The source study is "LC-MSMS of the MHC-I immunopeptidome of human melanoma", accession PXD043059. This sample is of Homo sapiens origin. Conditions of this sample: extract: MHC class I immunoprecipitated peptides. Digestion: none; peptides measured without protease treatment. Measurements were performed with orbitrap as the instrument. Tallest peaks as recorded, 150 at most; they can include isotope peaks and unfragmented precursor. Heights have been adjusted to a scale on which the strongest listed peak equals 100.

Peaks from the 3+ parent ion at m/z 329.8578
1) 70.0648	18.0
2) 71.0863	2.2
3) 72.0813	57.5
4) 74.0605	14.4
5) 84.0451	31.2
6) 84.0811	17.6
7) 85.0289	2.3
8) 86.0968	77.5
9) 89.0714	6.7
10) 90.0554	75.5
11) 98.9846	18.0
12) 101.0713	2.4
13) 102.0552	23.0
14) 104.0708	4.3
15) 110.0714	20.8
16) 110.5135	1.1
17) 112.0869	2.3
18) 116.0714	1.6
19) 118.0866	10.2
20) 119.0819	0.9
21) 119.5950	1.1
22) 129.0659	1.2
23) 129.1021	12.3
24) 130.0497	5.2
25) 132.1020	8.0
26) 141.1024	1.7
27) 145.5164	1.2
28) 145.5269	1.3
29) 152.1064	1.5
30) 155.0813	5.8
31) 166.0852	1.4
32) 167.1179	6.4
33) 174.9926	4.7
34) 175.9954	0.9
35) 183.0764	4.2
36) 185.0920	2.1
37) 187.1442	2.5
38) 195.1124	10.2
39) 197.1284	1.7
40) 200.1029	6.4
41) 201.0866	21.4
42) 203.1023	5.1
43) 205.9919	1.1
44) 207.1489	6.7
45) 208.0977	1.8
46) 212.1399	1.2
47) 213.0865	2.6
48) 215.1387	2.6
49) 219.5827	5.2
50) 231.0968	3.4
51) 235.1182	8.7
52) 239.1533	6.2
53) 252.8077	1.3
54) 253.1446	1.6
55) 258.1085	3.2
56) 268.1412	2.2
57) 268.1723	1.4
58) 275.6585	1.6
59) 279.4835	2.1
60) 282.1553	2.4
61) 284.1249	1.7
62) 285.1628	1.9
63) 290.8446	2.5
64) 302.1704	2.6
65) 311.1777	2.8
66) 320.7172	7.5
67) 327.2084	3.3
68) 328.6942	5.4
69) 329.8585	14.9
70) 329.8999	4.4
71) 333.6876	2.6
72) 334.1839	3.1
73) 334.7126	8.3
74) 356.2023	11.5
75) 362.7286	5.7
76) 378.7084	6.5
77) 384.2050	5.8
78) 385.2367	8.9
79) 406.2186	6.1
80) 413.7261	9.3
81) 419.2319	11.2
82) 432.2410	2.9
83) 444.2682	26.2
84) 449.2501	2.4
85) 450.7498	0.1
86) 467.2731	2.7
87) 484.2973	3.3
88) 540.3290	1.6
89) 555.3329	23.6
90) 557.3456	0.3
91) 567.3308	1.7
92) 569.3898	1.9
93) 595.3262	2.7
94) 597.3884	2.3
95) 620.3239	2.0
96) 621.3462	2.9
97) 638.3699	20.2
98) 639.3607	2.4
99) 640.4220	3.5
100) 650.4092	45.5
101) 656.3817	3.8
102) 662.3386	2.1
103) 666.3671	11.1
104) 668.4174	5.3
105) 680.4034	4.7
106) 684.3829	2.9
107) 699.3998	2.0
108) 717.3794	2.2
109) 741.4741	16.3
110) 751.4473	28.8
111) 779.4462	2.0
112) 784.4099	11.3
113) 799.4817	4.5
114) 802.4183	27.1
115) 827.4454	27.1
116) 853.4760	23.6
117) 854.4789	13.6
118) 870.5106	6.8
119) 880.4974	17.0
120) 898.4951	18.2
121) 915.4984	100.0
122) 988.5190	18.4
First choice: AQRAKLTEA
Est. probability: 99%
Not ruled out: -
Elemental formula: C41H74N14O14 | Calculated mass: 986.5509 Da | Precursor mass error: +0.7 ppm | Matched intensity: 38% | Backbone bonds with an ion: 6 of 8 | Source protein: Paired box protein Pax-3 (PAX3, P23760) | Order not fixed by the main ion series: A1-Q2, A4-K5
Interpreted peaks: 86.0968 (Imm-L/I), 90.0554 (y1), 650.4092 (b6-H2O), 84.0451 (Imm-E-H2O), 751.4473 (b7-H2O), 555.3329 (b5), 102.0552 (Imm-E), 201.0866 (y2-H2O), 84.0811 (Imm-K-NH3), 880.4974 (b8-H2O), 329.8585 (precursor^3+), 74.0605 (Imm-T), 356.2023 (b3), 385.2367 (b7^2+), 334.7126 (b6^2+), 200.1029 (b2), 668.4174 (b6), 183.0764 (b2-NH3), 640.4220 (a6), 484.2973 (internal QRAK), 101.0713 (Imm-Q), 112.0869 (Imm-R-NH3)